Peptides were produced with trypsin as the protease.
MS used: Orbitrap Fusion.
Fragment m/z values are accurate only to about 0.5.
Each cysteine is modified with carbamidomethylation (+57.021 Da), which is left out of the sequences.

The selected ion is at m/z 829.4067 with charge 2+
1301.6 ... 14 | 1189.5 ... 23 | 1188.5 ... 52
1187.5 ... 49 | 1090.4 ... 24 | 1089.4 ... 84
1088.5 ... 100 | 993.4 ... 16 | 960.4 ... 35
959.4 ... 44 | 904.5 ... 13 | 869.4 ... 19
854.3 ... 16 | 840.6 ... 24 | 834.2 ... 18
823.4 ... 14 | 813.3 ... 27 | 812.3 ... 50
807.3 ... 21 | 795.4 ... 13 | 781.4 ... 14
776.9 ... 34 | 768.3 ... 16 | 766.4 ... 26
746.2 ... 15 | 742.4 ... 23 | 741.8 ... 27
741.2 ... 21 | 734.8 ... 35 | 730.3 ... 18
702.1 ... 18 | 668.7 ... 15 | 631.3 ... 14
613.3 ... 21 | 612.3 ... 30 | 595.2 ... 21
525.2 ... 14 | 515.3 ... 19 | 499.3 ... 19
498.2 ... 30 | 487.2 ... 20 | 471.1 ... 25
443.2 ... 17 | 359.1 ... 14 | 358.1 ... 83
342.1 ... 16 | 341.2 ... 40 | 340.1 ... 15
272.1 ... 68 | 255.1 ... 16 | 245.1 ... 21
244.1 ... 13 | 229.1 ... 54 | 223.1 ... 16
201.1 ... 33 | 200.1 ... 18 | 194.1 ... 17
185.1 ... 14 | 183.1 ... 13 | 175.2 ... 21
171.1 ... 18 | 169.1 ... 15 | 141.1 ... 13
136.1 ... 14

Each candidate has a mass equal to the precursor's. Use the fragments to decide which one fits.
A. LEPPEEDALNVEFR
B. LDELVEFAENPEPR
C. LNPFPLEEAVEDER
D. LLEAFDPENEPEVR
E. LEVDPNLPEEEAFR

It is B, LDELVEFAENPEPR.

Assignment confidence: almost certain
Fragment matches: {"175.2": "y(1) +R", "272.1": "y(2) +P", "498.2": "y(4) +PE", "612.3": "y(5) +N", "741.2": "y(6) +E", "812.3": "y(7) +A", "959.4": "y(8) +F", "1088.5": "y(9) +E", "1187.5": "y(10) +V", "229.1": "b(2) +LD", "358.1": "b(3) +E", "255.1": "y(2)-NH3", "595.2": "y(5)-NH3", "340.1": "b(3)-H2O", "201.1": "a(2)", "443.2": "a(4)", "471.1": "b(4) or y(8)-H2O++", "359.1": "b(3) 13C", "813.3": "y(7) 13C", "1089.4": "y(9) 13C"}